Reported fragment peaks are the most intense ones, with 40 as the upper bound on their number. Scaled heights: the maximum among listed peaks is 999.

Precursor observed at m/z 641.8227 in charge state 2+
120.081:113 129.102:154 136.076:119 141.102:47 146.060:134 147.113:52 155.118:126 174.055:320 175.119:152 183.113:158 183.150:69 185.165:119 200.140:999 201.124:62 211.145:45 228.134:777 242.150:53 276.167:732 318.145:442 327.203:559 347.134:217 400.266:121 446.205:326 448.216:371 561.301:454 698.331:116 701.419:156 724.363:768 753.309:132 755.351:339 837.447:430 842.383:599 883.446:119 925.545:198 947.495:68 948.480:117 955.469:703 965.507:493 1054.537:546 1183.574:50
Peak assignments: 724.363 y6, 276.167 y2, 965.507 y8, 561.301 y5, 318.145 b2, 837.447 y7, 448.216 y4, 446.205 b3, 175.119 y1, 136.076 immonium Y, 948.480 y8-17, 947.495 y8-18, 1183.574 y9
Interpretation: VW[Dioxidation]QLYIGDTR
Match probability: 0.90
Modified residues: dioxidation on W2
Mass error: -3.5 ppm
Backbone bonds with an ion: 8 of 9
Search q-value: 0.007
Protein: Glycine N-methyltransferase (GNMT, Q14749)
Organism: Homo sapiens
Precursor neutral mass: 1281.631 Da
Order not shown by the fragments: G7-D8

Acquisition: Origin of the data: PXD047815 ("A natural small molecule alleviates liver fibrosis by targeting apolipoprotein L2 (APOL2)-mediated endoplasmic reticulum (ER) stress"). This one is from Homo sapiens. Recorded for this sample: strain: LX-2; material: cell lysate; treatment: TGF-β1. The proteins had been digested by trypsin. Peptides were fragmented with HCD and the spectra were recorded on Q Exactive.